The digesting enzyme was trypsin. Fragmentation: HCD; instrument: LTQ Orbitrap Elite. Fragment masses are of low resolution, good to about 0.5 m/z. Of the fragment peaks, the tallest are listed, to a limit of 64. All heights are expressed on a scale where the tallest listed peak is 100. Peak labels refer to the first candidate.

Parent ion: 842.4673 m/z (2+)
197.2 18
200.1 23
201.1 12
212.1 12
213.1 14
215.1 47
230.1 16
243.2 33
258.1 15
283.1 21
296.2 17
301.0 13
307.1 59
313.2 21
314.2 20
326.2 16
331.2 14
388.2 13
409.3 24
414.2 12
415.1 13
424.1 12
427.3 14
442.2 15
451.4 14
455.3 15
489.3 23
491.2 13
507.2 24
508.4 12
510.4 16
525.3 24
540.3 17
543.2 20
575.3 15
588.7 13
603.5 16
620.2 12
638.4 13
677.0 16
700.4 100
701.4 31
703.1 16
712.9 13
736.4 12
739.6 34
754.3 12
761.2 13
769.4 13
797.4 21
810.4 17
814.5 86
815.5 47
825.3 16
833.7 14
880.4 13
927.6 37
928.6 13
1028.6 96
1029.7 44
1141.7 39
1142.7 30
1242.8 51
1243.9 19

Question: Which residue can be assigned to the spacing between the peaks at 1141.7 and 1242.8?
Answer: The separation is 101.1, consistent with threonine (T) at residue mass 101.0.

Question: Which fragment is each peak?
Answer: 388.2: y3, 489.3: y4, 603.5: y5, 700.4: y6, 814.5: y7, 927.6: y8, 1028.6: y9, 1141.7: y10, 1242.8: y11, 243.2: b2, 442.2: b4, 296.2: b3-H2O, 525.3: b5-H2O, 638.4: b6-H2O, 215.1: a2, 833.7: prec-H2O^2, 701.4: y6 M+1, 815.5: y7 M+1, 928.6: y8 M+1, 1029.7: y9 M+1, 1142.7: y10 M+1, 1243.9: y11 M+1

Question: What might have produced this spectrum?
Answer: ELAQTLTINPNTIQK
ID confidence: high, 99%